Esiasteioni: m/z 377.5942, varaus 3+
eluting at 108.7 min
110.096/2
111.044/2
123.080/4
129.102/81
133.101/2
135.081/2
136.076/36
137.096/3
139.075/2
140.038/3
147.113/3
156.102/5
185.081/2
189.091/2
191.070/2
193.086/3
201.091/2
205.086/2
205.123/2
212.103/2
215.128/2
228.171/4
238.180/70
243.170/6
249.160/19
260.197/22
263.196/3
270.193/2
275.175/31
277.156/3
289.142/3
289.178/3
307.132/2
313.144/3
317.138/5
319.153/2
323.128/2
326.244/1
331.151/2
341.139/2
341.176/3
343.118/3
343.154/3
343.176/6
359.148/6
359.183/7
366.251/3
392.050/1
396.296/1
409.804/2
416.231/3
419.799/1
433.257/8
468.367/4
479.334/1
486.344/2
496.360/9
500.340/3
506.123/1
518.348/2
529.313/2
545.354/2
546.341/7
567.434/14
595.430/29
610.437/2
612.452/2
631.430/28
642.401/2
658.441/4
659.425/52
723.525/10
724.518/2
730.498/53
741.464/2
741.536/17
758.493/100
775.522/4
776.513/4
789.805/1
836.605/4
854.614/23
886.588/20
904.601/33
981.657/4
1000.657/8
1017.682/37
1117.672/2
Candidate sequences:
1) IYLRLLVKL	95%
2) IYLRLVLKL	5%
Elemental formula: C56H99N13O11
Theoretical neutral mass: 1129.7587 Da
Mass error: +1.8 ppm
Bonds covered: 7 of 8
From protein: Large ribosomal subunit protein eL18 (RPL18, Q07020)
Residues: 23-31
Identified fragments for the leading candidate: y(2) at 260.197, y(6) at 741.536, y(7) at 854.614, y(8) at 1017.682, b(2) at 277.156, b(4) at 546.341, b(5) at 659.425, b(8)²⁺ at 500.340, y(2)-NH3 at 243.170, y(8)-NH3 at 1000.657, b(4)-NH3 at 529.313, b(5)-NH3 at 642.401, b(8)-H2O at 981.657, a(2) at 249.160, a(4) at 518.348, a(5) at 631.430, int. LLV at 326.244, int. YLR at 433.257, int. LRLL at 496.360, immonium Y at 136.076

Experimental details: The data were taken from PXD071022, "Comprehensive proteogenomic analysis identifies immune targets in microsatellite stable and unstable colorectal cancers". In terms of species, the sample is from Homo sapiens. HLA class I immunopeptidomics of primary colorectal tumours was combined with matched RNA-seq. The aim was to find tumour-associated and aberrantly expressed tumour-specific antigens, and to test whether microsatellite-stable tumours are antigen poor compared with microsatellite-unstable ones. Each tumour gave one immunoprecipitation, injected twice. Sample conditions: material: primary tumor tissue (colon); clinical group: mucinous adenocarcinoma; extract: HLA class I peptides (W6/32 immunoprecipitation). No digest: the peptides were measured without adding a protease. The instrument used was Orbitrap Ascend.